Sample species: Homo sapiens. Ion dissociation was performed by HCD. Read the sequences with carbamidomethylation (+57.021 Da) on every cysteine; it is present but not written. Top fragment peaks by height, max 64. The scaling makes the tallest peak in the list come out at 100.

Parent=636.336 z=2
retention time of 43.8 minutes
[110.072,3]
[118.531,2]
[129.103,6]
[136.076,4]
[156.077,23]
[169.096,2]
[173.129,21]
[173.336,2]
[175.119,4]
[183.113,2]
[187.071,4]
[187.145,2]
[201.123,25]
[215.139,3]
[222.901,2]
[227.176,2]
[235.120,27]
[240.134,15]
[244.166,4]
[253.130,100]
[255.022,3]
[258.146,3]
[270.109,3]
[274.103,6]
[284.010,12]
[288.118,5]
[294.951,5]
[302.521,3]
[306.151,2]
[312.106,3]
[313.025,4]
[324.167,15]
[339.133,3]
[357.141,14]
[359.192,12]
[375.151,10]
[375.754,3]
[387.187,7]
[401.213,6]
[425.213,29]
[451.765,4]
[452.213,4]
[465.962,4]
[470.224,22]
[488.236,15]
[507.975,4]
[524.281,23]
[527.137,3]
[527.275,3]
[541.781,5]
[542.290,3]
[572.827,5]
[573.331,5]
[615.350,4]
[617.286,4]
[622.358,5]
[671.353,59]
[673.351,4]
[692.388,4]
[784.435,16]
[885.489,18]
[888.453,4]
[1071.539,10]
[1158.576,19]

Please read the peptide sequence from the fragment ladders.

The precursor ion (m/z 636.336, charge 2+) has a neutral mass of 1270.657 Da.

We read the y series from the C-terminus, starting from water plus a proton (19.018):
y1 156.077: +137.059 = H
y2 253.130: +97.053 = P
y3 324.167: +71.037 = A
y4 425.213: +101.046 = T
y5 524.281: +99.068 = V
y6 671.353: +147.072 = F
y7 784.435: +113.082 = L/I
y8 885.489: +101.054 = T
y10 1071.539: +186.050 = a gap (could be A + D, or E + G, in either order)
y11 1158.576: +87.037 = S
From the final y ion to the whole peptide (MH+): 113.09 = L/I

For the b series, read from the N-terminus and start from a proton (1.007):
b2 201.123: +200.116 = a gap (could be L/I + S, or T + V, in either order)
b ion 387.187: +186.064 = a gap (could be W, or A + D, or E + G, in either order)
b ion 488.236: +101.049 = T

Putting the steps together: LS<gap 186.064>TLFVTAPH. This is not a full sequence. L = Leu or Ile.

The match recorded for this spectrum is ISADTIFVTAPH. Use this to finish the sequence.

Gap 186.064 -> AD (186.064)
The peptide's calculated mass is 1270.656 Da.

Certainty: almost certain
What each peak is: 156.077 [y1]; 253.130 [y2]; 324.167 [y3]; 425.213 [y4]; 524.281 [y5]; 671.353 [y6]; 784.435 [y7]; 885.489 [y8]; 1071.539 [y10]; 1158.576 [y11]; 201.123 [b2]; 387.187 [b4]; 488.236 [b5]; 235.120 [y2-H2O]; 527.275 [y10-H2O²⁺]; 183.113 [b2-H2O]; 470.224 [b5-H2O]; 173.129 [a2]; 244.166 [a3]; 359.192 [a4]; 169.096 [int(AP)]; 187.071 [int(AD)]; 187.145 [int(TI-CO)]; 215.139 [int(TI)]; 270.109 [int(ADT-H2O)]; 274.103 [int(SAD)]; 288.118 [int(ADT)]; 375.151 [int(SADT)]; 110.072 [imm H]